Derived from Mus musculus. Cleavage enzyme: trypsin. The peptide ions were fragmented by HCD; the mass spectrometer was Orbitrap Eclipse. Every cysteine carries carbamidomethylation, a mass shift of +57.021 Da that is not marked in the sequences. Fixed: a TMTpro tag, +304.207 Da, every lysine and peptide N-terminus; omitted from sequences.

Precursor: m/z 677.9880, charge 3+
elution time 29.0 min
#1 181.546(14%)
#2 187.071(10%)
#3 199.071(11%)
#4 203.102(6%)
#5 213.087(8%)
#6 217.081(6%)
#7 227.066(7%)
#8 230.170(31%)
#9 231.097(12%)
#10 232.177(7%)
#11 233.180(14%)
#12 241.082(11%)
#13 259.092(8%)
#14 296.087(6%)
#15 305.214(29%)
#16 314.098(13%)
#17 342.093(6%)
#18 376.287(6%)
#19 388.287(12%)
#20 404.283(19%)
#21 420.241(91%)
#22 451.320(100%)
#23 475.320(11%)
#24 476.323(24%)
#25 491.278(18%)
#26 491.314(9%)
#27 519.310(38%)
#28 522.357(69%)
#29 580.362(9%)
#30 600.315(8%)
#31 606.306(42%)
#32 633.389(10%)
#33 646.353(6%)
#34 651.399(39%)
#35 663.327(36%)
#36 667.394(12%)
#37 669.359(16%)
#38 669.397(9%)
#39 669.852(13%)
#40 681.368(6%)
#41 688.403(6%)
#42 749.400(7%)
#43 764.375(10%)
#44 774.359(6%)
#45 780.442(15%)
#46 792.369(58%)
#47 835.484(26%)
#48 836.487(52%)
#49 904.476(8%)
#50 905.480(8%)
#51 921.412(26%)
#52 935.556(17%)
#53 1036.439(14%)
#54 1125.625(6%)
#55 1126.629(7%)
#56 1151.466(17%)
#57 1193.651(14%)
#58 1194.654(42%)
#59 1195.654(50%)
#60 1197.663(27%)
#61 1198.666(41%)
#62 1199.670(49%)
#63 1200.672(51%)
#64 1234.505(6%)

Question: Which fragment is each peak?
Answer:
- 451.320: y(1)
- 522.357: y(2)
- 651.399: y(3)
- 780.442: y(4)
- 420.241: b(1)
- 491.278: b(2)
- 606.306: b(3)
- 663.327: b(4)
- 792.369: b(5)
- 921.412: b(6)
- 1036.439: b(7)
- 1151.466: b(8)
- 633.389: y(3)-H2O
- 774.359: b(5)-H2O
- 1234.505: b(9)-H2O
- 764.375: a(5)
- 187.071: int(AD)
- 199.071: int(DT-H2O)
- 203.102: int(TE-CO)
- 213.087: int(TE-H2O)
- 217.081: int(DT)
- 231.097: int(TE)
- 241.082: int(EE-H2O)
- 259.092: int(EE)
- 305.214: cleaved tag

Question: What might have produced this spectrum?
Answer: DADGEEDDTEEAK
Probability: 99%